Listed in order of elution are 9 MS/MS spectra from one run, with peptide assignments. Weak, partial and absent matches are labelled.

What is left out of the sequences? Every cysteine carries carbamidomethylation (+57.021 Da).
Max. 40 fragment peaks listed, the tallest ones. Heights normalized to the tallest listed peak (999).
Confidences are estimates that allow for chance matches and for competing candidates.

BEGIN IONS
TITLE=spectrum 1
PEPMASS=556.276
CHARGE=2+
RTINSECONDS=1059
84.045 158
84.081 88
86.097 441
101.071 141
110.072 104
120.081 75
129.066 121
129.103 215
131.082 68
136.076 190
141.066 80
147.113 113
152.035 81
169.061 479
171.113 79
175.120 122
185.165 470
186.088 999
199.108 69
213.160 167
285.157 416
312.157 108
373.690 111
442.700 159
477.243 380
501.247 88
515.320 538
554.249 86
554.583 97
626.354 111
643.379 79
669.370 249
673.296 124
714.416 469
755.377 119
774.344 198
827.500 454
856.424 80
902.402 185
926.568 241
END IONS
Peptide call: GTPTGVYGMTK - high, 90%
Matched intensity: 16%
Backbone bonds with an ion: 4 of 10
Assignments:
y9^2: 477.243
y1-H2O: 129.103
imm Y: 136.076
y7: 755.377
y1: 147.113
imm K-NH3: 84.081
b2-H2O: 141.066
y8: 856.424
a2: 131.082

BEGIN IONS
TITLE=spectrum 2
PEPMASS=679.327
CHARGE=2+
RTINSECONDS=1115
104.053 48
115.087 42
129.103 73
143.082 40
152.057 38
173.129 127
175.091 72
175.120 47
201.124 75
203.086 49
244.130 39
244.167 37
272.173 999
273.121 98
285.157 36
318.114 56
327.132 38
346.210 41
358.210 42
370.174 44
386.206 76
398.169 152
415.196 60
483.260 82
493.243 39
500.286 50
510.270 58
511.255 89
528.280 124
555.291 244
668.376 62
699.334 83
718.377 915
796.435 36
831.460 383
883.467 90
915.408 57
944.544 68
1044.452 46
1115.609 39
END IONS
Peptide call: SLIESEPDNEPK - high, 90%
Matched intensity: 10%
Backbone bonds with an ion: 5 of 11
Assignments:
a2: 173.129
y6: 699.334
b2: 201.124
y1-H2O: 129.103
y8: 915.408
y9: 1044.452
y2: 244.167

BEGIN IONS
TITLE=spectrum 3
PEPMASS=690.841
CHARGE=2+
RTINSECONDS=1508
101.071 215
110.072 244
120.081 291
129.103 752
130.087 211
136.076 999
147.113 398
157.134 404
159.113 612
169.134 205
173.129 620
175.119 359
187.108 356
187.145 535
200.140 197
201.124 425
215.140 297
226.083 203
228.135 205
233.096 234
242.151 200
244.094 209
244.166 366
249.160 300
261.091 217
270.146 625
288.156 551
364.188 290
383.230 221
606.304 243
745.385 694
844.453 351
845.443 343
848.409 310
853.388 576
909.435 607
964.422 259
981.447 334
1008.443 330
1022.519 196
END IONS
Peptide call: ENATGAFQQISSK - low, 60%
Assignments:
y1-H2O: 129.103
y1: 147.113
imm F: 120.081
imm Q: 101.071
y1-NH3: 130.087
b2: 244.094
b2-H2O: 226.083

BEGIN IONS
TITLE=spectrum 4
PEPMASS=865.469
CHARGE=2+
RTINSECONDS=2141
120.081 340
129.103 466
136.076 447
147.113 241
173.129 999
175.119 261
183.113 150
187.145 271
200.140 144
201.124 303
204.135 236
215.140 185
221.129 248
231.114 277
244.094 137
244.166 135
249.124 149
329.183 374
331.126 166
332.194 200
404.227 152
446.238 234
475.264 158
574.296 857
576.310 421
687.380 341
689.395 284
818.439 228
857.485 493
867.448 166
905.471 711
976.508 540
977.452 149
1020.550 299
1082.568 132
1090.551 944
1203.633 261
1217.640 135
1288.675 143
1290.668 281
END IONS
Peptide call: TINIASEDKVGNVEIK - high, 90%
Matched intensity: 14%
Backbone bonds with an ion: 5 of 15
Assignments:
y1-H2O: 129.103
b3: 329.183
a2: 187.145
y1: 147.113
b2: 215.140
y12: 1288.675
y11: 1217.640
Apparently also in the isolation window: FTEGNCYGLIGANGAGK/2 at m/z 864.90, with y2 204.135, b2 249.124, y4 332.194, y5 446.238, y7 574.296, y8 687.380, y10 857.485, y11 1020.550

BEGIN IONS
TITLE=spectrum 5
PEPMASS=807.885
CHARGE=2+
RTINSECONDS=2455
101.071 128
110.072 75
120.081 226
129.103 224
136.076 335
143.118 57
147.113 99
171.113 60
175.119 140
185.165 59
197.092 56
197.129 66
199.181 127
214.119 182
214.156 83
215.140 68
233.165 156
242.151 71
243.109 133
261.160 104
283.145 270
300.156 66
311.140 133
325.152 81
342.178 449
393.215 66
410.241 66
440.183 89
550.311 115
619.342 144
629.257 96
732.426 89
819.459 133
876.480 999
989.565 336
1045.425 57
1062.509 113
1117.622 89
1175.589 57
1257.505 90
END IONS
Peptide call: FYELSDNASAELQK - high, 90%
Matched intensity: 28%
Backbone bonds with an ion: 4 of 13
Assignments:
imm Y: 136.076
a2: 283.145
imm F: 120.081
y1-H2O: 129.103
b2: 311.140
imm Q: 101.071
y10: 1062.509
y1: 147.113
b3: 440.183
y11: 1175.589

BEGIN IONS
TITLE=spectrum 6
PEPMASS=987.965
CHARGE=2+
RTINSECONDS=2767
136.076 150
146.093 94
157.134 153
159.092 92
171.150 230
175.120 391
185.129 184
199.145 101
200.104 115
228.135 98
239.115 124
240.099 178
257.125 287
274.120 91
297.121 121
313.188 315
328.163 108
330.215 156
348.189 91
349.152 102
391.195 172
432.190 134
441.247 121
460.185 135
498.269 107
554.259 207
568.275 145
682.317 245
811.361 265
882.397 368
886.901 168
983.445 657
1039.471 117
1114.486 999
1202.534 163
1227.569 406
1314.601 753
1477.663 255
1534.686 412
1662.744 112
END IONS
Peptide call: LAQQGYSIMTAEQYTDR - very high, 99%
Matched intensity: 77%
Backbone bonds with an ion: 14 of 16
Assignments:
y9: 1114.486
y11: 1314.601
y8: 983.445
y13: 1534.686
y10: 1227.569
y1: 175.120
y7: 882.397
b3: 313.188
internal-QQ: 257.125
y6: 811.361
y12: 1477.663
y5: 682.317
y4: 554.259
b2: 185.129
y3: 391.195
y15-H2O^2: 886.901
a2: 157.134
imm Y: 136.076
b4: 441.247
internal-AQ: 200.104
y14: 1662.744
internal-AQQ: 328.163
b5: 498.269
internal-QGY: 349.152

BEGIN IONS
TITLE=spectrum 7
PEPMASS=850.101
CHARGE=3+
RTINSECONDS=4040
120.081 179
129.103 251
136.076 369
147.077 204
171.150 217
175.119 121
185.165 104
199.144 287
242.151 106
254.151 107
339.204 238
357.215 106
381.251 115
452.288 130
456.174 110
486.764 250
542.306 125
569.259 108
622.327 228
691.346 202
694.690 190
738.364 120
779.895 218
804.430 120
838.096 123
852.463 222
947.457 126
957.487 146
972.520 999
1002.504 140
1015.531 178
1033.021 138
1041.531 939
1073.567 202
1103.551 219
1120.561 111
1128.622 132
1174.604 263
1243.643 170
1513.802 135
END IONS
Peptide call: AAVSGRPGGVYIDMTTPALGEIMNK - high, 90%
Matched intensity: 52%
Backbone bonds with an ion: 11 of 24
Assignments:
y9: 972.520
imm Y: 136.076
y11: 1174.604
y1-H2O: 129.103
y9^2: 486.764
internal-PALG: 339.204
b13^2: 622.327
b10: 852.463
b16-H2O^2: 779.895
y10: 1073.567
y6: 691.346
b11: 1015.531
b13: 1243.643
b12: 1128.622
b6: 542.306
b15^2: 738.364
y7: 804.430
b3: 242.151

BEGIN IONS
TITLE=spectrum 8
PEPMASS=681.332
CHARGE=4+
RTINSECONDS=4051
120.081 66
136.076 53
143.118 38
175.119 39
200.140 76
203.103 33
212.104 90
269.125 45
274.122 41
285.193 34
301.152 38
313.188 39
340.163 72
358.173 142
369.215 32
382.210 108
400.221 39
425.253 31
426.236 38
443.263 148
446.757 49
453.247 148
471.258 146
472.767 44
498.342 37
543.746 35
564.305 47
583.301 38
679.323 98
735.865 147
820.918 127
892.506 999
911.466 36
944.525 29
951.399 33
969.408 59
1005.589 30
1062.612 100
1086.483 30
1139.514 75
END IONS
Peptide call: GAYRFDGDSLGILSAIHEQSSDIDR - high, 90%
Matched intensity: 23%
Backbone bonds with an ion: 7 of 24
Assignments:
y13^2: 735.865
y15^2: 820.918
y12^2: 679.323
b11: 1139.514
imm F: 120.081
b9: 969.408
imm Y: 136.076
b3-H2O: 274.122
y1: 175.119
y9^2: 543.746
b9-H2O: 951.399
y9: 1086.483

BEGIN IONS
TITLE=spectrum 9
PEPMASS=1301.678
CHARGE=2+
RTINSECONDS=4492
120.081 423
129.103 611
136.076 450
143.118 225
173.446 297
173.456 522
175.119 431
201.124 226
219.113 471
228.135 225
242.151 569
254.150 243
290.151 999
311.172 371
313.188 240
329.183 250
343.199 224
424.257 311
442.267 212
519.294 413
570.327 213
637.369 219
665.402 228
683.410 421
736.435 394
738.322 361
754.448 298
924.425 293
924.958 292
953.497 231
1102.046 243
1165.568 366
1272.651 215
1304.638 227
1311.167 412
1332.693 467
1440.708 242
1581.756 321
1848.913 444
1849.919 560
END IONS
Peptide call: AVGTIQLAPGISITDLQSVTCNTSR - high, 90%
Matched intensity: 47%
Backbone bonds with an ion: 11 of 24
Assignments:
y17 13C: 1849.919
y17: 1848.913
y1: 175.119
b7: 683.410
b8-H2O: 736.435
b4-H2O: 311.172
y10: 1165.568
y6: 738.322
y14: 1581.756
b5-H2O: 424.257
b8: 754.448
y8: 924.425
y17^2: 924.958
b4: 329.183
internal-QLA: 313.188
b7-H2O: 665.402
b3: 228.135
a2: 143.118
internal-TIQ: 343.199
b6: 570.327
b5: 442.267

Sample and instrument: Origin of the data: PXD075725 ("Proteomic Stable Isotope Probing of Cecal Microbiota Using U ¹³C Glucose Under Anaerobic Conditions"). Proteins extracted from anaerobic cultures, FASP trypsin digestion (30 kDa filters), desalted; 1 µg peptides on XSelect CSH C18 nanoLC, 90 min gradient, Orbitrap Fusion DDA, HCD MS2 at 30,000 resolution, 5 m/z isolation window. The sample: organism: mouse cecal microbiota; treatment: 100% U-13C glucose labelling; medium: deoxygenated M9 medium with 0.3 g/L sodium thioglycolate; setting: anaerobic incubation. The digesting enzyme was trypsin. MS2 spectra: HCD, acquired on Orbitrap Fusion Lumos.